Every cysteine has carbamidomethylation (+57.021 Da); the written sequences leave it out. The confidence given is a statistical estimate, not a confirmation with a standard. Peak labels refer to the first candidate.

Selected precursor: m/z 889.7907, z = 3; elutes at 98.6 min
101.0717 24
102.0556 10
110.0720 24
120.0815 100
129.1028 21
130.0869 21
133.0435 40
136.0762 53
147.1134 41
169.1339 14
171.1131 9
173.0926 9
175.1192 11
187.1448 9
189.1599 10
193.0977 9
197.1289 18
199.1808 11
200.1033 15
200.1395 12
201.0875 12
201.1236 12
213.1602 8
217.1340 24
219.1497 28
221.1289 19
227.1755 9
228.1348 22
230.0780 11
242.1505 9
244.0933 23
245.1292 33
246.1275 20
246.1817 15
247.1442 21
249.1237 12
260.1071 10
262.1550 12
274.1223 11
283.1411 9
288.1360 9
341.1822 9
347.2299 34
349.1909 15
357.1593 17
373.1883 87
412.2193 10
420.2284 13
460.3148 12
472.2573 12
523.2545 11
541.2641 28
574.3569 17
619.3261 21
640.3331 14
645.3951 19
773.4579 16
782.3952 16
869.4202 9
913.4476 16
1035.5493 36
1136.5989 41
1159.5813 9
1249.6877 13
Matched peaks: 147.1134 (y1 +K) | 246.1817 (y2 +V) | 347.2299 (y3 +T) | 460.3148 (y4 +L) | 574.3569 (y5 +N) | 645.3951 (y6 +A) | 773.4579 (y7 +Q) | 1035.5493 (y9 +FD) | 1136.5989 (y10 +T) | 1249.6877 (y11 +I) | 247.1442 (b2 +VF) | 619.3261 (b5 +PFQ) | 1159.5813 (b11) | 129.1028 (y1-H2O) | 130.0869 (y1-NH3) | 219.1497 (a2) | 283.1411 (int(QPG)) | 341.1822 (int(PGSV)) | 373.1883 (int(PFQ)) | 412.2193 (int(PGSVA)) | 541.2641 (int(PGSVAE)) | 101.0717 (immonium Q) | 102.0556 (immonium E) | 120.0815 (immonium F) | 133.0435 (immonium C(cam))
ID: VFPFQPGSVAEVCITFDQANLTVK
P(correct): 0.99
Precursor mass error: +3.3 ppm | Explained intensity: 54% | Cleavages seen: 13 of 23 | Species: Homo sapiens | Measured neutral mass: 2666.350 Da

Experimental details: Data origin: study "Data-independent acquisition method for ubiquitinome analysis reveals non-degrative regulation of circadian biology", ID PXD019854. The sample material stems from Homo sapiens. The sample: strain: U2OS; material: cells; treatment: MG132 (proteasome inhibitor); dose: 10 µM; time: 4 h; medium: DMEM with 10% fetal bovine serum; extract: diGly (K-ε-GG) antibody enrichment; fraction: pool P1. Protein cleavage by trypsin. MS instrument: Q Exactive | fragmentation: HCD.